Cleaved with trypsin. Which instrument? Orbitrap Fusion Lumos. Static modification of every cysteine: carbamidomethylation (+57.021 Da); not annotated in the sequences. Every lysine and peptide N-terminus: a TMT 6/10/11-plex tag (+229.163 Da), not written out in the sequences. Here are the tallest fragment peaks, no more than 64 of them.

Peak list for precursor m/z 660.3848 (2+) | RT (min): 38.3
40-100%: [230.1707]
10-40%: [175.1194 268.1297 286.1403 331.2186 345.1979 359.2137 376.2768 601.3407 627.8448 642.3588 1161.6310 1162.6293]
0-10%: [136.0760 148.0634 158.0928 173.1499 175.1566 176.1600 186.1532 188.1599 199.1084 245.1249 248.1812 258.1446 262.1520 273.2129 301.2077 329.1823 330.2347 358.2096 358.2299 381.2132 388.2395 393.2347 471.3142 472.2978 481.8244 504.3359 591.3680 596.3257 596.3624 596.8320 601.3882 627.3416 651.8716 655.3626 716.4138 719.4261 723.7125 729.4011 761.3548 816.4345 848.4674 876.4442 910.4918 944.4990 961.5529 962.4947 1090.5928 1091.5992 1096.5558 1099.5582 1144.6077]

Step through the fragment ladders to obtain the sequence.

The precursor has m/z 660.3848 and charge 2+, which gives a neutral mass of 1318.755 Da.

y fragments, read from the C-terminus, starting with one water and one proton (19.018):
y1 376.2768: +357.2590 = K(+229.16)
y2 504.3359: +128.0591 = Q
y3 591.3680: +87.0321 = S
y4 719.4261: +128.0581 = Q
y5 848.4674: +129.0413 = E
y6 961.5529: +113.0855 = L/I
MH+ - last y ion: 358.21 = E with the terminal +229.16

b-ion ladder, read starting at the N-terminus, from a single proton (1.007):
b1 359.2137: +358.2064 = E with the terminal +229.16
b2 472.2978: +113.0841 = L/I
b3 601.3407: +129.0429 = E
b4 729.4011: +128.0604 = Q
b5 816.4345: +87.0334 = S
b6 944.4990: +128.0645 = Q
The whole peptide (MH+ - H2O) lies 357.25 above the last b ion, matching K(+229.16)

The peptide that matches is ELEQSQK, with a calculated mass of 1318.750 Da. Caveat: nothing in these steps tells L from I.

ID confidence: high, 99%
Labelled peaks: cleaved tag at 230.1707, a1 at 331.2186, b1 at 359.2137, y1 at 376.2768, b2 at 472.2978, y2 at 504.3359, y3 at 591.3680, b3 at 601.3407, precursor-NH3++ at 651.8716, y4 at 719.4261, b4 at 729.4011, b5 at 816.4345, y5 at 848.4674, b6 at 944.4990, y6 at 961.5529